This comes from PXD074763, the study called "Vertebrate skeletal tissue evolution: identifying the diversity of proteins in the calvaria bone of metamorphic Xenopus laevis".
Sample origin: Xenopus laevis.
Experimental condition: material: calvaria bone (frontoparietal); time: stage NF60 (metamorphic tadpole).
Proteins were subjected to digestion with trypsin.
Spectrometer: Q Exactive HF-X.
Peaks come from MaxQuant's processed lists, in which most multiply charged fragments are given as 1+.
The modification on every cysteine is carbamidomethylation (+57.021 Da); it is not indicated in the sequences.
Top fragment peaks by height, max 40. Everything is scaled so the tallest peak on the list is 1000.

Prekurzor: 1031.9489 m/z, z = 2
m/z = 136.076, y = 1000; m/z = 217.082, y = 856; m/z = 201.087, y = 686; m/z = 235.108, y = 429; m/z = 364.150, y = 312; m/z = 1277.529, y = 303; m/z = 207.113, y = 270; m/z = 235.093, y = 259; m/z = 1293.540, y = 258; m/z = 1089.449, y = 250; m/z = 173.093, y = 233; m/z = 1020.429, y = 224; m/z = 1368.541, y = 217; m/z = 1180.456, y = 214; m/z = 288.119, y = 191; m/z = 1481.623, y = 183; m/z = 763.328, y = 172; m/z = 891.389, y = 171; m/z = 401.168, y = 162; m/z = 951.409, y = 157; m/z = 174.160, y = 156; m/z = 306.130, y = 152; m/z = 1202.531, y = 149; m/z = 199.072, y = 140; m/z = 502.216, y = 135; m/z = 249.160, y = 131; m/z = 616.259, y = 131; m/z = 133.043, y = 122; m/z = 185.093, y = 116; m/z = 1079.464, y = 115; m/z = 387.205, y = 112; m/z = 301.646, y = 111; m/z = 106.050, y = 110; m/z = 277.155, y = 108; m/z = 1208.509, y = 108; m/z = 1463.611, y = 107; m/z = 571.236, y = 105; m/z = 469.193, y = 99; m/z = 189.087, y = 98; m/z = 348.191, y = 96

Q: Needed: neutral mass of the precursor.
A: The m/z less the proton mass (1.00728), all multiplied by 2, is 2061.883 Da.

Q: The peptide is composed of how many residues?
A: 18 residues.

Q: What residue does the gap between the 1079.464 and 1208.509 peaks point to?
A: The peaks are 129.045 apart, matching glutamate (E) with residue mass 129.043.

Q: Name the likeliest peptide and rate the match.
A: STPSSETNFQECLLYAES
Certainty: very strong
Alternative assignments: none found

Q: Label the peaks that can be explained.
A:
y1+	106.050
y2+	235.093
y3+	306.130
y4+	469.193
b2+	189.087
b9+	951.409
b10+	1079.464
b11+	1208.509
b12+	1368.541
b13+	1481.623
y2-H2O+	217.082
y3-H2O+	288.119
b6-H2O+	571.236
b13-H2O+	1463.611
internal AE-CO	173.093
internal PS	185.093
internal AE	201.087
internal YA-CO	207.113
internal YA	235.108
internal LY-CO	249.160
internal LY	277.155
internal LYA	348.191
internal YAE	364.150
internal CLL	387.205
internal PSSE	401.168
internal PSSET	502.216
internal PSSETN	616.259
Imm-C(cam)	133.043
Imm-Y	136.076

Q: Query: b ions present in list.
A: b2, b9, b10, b11, b12 and b13.

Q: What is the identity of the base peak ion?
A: m/z 136.076 = Imm-Y; the immonium ion of tyrosine.

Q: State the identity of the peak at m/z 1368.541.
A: m/z 1368.541 is due to b12+, that is, the first 12 residues (STPSSETNFQEC), charge 1+.

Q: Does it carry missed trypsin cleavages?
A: Missed cleavages: none.